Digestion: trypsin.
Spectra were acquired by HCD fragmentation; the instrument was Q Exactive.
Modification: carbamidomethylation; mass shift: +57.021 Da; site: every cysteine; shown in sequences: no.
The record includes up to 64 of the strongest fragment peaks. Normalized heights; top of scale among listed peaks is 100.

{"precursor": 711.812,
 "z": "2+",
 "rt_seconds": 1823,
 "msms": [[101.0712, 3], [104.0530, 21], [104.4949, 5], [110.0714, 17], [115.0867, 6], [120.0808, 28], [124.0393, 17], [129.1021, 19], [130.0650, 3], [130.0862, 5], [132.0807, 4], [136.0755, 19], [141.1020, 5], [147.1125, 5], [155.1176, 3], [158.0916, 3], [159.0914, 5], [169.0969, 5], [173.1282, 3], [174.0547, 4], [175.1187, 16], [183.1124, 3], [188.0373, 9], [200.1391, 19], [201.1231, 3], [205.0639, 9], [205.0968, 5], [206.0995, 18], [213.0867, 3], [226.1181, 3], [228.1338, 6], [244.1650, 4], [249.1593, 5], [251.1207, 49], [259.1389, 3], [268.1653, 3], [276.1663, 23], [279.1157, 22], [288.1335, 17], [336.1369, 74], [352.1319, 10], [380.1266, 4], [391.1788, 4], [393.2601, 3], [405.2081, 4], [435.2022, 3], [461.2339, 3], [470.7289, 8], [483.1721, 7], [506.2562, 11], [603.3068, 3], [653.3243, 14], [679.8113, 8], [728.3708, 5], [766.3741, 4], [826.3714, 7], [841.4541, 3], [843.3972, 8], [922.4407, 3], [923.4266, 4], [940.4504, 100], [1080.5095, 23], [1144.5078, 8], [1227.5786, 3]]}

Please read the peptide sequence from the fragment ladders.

With m/z 711.812 and charge 2+, the precursor has a neutral mass of 1421.609 Da.

y series, read from the C-terminus, beginning at water plus a proton (19.018):
y1 175.1187: +156.1009 = R
y2 276.1663: +101.0476 = T
y3 405.2081: +129.0418 = E
y4 506.2562: +101.0481 = T
y5 653.3243: +147.0681 = F
y6 843.3972: +190.0729 = W(+3.99)
y7 940.4504: +97.0532 = P
y9 1144.5078: +204.0574 = a gap that fits G + M(+15.99) (order open)
Subtracting the last y ion from MH+: 278.11 = a gap that fits D + Y, or F + M (order open)

b series, reading in from the N-terminus, initial value a proton (1.007):
b2 279.1157: +278.1084 = a gap that fits D + Y, or F + M (order open)
b3 336.1369: +57.0212 = G
b4 483.1721: +147.0352 = M(+15.99)

Result: [gap 278.1084]GM[Oxidation]PW[Trp->Kynurenin]FTETR, incomplete where a mass is shown.

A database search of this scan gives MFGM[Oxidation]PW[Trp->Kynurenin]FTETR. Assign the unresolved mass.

278.1084 = MF (calculated 278.109)
Its calculated mass is 1421.611 Da, and the precursor gives 1421.609.

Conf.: 0.90
Fragment ions: y1 +R (175.1187), y2 +T (276.1663), y3 +E (405.2081), y4 +T (506.2562), y5 +F (653.3243), y6 +W[Trp->Kynurenin] (843.3972), y7 +P (940.4504), y7^2 (470.7289), y9 +GM[Oxidation] (1144.5078), b2 +MF (279.1157), b3 +G (336.1369), b4 +M[Oxidation] (483.1721), y1-17 (158.0916), y2-17 (259.1389), y6-17 (826.3714), y7-18 (922.4407), y7-17 (923.4266), y9-64 (1080.5095), y10-64 (1227.5786), a2 (251.1207), prec-64^2 (679.8113), internal GM[Oxidation] (205.0639), internal FG (205.0968), internal PW[Trp->Kynurenin] (288.1335), internal FGM[Oxidation] (352.1319), internal PW[Trp->Kynurenin]F (435.2022), M immonium (104.0530), F immonium (120.0808), W immonium (159.0914)